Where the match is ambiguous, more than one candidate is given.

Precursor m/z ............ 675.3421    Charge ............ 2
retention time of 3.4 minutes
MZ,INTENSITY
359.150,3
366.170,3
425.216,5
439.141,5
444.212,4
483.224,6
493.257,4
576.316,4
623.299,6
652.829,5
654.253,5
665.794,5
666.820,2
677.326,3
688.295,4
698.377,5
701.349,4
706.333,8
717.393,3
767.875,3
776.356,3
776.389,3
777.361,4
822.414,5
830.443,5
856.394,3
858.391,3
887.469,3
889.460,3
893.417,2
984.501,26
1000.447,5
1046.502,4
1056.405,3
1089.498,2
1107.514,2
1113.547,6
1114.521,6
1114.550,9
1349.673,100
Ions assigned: 366.170 [b(3)+] | 444.212 [y(3)-NH3+] | 666.820 [p-NH3++] | 688.295 [b(7)-NH3+] | 698.377 [y(6)-H2O+] | 776.356 [b(8)+] | 830.443 [y(7)+] | 887.469 [y(8)+] | 889.460 [b(9)+] | 984.501 [y(9)+] | 1113.547 [y(10)+] | 1349.673 [p+]
Ranking:
* HVEPGNAAIQE[Carbamidomethyl]K (70%)
Observed mass: 1348.670 Da

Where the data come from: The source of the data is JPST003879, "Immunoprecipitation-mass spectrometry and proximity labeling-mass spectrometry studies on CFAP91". Sample species: Mus musculus. Recorded for this sample: method: nanoLC-MS/MS, timsTOF Pro. Digestion: trypsin.